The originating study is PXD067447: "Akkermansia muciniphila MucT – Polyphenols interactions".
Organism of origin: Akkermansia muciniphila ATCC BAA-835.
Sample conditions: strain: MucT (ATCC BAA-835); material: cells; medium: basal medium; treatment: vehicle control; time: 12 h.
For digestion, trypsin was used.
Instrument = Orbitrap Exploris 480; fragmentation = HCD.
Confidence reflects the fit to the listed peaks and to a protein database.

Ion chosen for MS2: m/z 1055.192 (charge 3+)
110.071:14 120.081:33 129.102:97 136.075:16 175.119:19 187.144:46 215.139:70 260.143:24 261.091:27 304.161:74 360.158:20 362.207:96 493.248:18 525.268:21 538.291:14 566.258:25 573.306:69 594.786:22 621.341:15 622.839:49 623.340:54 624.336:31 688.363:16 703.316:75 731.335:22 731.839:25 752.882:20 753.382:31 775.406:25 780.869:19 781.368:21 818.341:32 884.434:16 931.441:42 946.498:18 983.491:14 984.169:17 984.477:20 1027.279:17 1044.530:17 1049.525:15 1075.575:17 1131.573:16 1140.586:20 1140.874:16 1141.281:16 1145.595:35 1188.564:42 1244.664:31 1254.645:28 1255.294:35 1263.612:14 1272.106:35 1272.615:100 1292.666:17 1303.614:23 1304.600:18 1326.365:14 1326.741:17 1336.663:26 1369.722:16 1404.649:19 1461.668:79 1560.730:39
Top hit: TLFMKPDIQAVMEVVGTDGSIIDHFDER, high, 99%
Mods: none
Molecular formula: C139H219N35O45S2
Calculated mass: 3162.5366 Da
Bond coverage: 18 of 27
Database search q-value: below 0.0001
Taxon: Akkermansia muciniphila
Neutral mass: 3162.554 Da
Residues whose order the peaks leave open: T1-L2, P6-I8, Q9-A10, T17-D18, G19-I22, F25-D26
Fragment matches: 175.119 y1, 304.161 y2, 566.258 y4, 703.316 y5, 818.341 y6, 1188.564 y10, 594.786 y10²⁺, 1404.649 y12, 1461.668 y13, 731.335 y13²⁺, 1560.730 y14, 780.869 y14²⁺, 1272.106 y23²⁺, 215.139 b2, 362.207 b3, 493.248 b4, 621.341 b5, 946.498 b8, 1145.595 b10, 573.306 b10²⁺, 1244.664 b11, 622.839 b11²⁺, 688.363 b12²⁺, 752.882 b13²⁺, 187.144 a2, 1049.525 p-NH3³⁺, 260.143 int(MK), 261.091 int(ME), 360.158 int(VME), 525.268 int(PDIQA), 624.336 int(PDIQAV), 110.071 imm. H, 120.081 imm. F, 623.340 b11²⁺+i, 731.839 y13²⁺+i, 753.382 b13²⁺+i, 781.368 y14²⁺+i, 1272.615 y23²⁺+i